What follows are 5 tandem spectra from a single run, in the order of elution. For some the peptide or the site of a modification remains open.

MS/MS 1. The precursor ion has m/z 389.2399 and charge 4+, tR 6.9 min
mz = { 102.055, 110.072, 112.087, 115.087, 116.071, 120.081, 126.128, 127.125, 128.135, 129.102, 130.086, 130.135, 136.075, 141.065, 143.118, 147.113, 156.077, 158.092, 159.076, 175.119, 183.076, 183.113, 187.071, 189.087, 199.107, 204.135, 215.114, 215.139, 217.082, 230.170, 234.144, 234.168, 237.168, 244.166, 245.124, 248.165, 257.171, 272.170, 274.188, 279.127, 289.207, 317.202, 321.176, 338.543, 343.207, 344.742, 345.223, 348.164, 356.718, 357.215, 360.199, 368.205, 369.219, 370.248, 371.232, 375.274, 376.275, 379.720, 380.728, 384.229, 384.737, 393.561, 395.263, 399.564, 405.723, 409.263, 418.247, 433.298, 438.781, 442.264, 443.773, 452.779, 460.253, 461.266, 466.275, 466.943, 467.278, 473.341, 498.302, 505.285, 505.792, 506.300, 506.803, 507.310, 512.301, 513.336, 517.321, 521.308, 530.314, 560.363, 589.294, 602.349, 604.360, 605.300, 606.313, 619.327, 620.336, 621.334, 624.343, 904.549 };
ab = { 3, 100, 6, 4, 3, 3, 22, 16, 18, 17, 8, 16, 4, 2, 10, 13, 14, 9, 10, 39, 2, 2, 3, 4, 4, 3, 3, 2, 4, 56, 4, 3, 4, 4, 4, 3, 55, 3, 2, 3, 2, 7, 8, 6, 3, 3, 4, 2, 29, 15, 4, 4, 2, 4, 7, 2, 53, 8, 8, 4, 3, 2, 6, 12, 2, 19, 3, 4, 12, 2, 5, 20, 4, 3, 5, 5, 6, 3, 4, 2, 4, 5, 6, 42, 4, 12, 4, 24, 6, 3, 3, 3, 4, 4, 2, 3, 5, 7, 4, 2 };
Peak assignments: none
Call: no confident match

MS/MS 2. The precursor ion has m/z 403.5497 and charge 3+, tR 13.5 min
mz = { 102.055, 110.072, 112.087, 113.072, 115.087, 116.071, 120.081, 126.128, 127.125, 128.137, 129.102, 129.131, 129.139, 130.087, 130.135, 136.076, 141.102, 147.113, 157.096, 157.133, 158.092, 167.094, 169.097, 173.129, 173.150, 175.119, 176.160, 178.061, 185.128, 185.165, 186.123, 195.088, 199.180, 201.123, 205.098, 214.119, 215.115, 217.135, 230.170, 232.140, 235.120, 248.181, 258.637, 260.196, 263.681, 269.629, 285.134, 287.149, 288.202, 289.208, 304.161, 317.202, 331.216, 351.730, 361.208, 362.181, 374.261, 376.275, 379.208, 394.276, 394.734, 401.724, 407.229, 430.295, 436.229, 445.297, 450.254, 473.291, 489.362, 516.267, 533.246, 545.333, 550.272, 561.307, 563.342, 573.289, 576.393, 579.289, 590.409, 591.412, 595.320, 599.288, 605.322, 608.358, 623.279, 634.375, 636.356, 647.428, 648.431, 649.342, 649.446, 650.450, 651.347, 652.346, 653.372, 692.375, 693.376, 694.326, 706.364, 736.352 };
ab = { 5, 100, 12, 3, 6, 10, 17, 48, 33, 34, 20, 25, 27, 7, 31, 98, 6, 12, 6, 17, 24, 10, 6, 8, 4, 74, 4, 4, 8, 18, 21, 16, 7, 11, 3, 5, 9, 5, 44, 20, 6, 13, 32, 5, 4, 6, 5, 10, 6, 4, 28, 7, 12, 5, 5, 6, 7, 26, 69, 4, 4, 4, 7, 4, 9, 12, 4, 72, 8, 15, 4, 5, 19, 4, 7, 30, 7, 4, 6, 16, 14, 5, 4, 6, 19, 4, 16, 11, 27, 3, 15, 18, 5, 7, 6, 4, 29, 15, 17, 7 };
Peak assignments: 102.055 (immonium E); 112.087 (immonium R-NH3); 136.076 (immonium Y); 158.092 (y1-NH3); 175.119 (y1); 258.637 (b4 2+); 287.149 (b5 2+); 473.291 (y4); 516.267 (b4); 573.289 (b5); 636.356 (y5); 693.376 (y6); 736.352 (b6)
Call: RMVEGYQGLR
Estimated probability: 80%
Close rivals: none found

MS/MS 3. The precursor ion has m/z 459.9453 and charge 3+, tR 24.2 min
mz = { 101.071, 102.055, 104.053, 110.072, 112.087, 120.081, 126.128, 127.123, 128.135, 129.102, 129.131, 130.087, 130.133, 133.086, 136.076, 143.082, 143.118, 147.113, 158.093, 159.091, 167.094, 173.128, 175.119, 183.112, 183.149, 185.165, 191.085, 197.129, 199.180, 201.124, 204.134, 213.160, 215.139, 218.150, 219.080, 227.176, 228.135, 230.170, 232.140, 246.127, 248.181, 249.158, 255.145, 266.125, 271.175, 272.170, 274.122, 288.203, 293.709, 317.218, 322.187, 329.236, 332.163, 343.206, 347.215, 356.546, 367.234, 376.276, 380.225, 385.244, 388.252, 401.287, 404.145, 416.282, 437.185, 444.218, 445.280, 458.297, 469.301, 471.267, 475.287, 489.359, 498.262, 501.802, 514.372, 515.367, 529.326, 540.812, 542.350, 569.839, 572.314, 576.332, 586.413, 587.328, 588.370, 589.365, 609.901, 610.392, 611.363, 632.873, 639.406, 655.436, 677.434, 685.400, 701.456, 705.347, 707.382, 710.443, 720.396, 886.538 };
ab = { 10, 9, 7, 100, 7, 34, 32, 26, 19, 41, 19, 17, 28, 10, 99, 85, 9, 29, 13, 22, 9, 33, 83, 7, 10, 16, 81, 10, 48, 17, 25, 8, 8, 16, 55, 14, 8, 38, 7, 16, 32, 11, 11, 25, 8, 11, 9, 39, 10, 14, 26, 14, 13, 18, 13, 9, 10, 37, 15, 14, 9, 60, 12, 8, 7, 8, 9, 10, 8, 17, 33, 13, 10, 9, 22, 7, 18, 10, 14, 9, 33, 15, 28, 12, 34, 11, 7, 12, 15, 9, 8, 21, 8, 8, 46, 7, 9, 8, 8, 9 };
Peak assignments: 110.072 (immonium H); 129.102 (y1-H2O); 130.087 (y1-NH3); 147.113 (y1); 199.180 (a2); 201.124 (y2-NH3); 218.150 (y2); 227.176 (b2); 445.280 (y4); 540.812 (y10 2+); 576.332 (y11 2+); 632.873 (y12 2+); 707.382 (b7); 886.538 (y9)
Call: LIAH(cam)AGSLLNLAK
Estimated probability: 40%
Close rivals: none found

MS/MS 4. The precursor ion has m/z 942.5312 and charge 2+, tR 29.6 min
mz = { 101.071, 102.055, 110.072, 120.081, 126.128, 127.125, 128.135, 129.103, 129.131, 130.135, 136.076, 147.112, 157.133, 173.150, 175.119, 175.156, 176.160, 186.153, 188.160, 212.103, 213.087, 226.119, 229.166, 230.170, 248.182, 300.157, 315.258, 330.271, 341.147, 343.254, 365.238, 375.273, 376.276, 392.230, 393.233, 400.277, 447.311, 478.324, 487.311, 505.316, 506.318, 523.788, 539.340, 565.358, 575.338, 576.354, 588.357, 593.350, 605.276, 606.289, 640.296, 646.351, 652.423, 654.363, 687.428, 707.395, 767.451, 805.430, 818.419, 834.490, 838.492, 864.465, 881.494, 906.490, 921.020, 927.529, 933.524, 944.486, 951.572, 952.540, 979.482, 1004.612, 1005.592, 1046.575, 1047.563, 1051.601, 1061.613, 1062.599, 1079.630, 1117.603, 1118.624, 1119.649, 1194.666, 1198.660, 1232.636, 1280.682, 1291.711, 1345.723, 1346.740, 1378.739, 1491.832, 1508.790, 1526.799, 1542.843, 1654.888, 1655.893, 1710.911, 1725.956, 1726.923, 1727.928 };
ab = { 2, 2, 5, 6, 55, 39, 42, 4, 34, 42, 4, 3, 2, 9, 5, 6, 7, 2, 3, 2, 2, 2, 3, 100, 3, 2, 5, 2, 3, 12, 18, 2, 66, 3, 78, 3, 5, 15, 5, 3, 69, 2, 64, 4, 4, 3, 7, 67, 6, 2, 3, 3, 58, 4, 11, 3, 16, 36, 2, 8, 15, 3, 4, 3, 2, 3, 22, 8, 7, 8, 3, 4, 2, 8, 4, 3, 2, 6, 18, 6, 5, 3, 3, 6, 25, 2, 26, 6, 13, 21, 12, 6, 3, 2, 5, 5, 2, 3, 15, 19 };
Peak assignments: none
Call: unassigned

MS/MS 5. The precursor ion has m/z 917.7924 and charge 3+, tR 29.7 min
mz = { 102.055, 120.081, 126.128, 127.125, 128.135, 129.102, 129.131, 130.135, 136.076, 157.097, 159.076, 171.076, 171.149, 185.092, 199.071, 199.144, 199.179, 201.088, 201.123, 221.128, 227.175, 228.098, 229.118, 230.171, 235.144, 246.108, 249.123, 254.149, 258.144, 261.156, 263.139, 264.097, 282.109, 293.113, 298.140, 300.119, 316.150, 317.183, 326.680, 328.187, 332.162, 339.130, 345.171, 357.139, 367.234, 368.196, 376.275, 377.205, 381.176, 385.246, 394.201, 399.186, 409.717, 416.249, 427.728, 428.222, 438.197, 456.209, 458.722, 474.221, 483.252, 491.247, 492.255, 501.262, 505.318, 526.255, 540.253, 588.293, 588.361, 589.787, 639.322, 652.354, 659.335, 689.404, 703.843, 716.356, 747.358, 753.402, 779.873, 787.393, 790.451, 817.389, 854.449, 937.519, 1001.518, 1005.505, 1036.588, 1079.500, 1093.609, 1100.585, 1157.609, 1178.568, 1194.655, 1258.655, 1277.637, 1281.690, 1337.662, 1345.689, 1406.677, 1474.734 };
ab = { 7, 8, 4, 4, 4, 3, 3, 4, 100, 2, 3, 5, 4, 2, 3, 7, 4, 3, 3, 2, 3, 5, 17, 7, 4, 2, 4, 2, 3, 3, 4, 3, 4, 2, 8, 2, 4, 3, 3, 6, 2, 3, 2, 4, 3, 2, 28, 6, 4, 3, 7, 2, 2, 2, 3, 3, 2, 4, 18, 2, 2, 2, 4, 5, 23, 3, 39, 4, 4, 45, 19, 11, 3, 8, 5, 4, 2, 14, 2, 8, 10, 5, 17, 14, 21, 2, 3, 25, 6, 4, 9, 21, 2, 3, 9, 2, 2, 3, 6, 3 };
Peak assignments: 102.055 (immonium E); 136.076 (immonium Y); 201.123 (y2-H2O); 235.144 (a2); 263.139 (b2); 332.162 (b3-H2O); 483.252 (b9-H2O 2+); 492.255 (b9 2+)
Call: VYSGYRGLSPLDAPELDGLDQVGQIS selected as M+2
Estimated probability: 20%
Close rivals: KIEEASKAVENGSEALM(ox)ILDDQTNK selected as M+2 [15%]
More than one sequence is compatible with the scan.

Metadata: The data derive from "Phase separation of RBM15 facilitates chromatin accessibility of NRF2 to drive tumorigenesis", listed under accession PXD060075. The sample is from Homo sapiens. Sample details: extract: immunoprecipitate, in-gel digest. Digested with trypsin. Instrument: Q Exactive; fragmentation: HCD.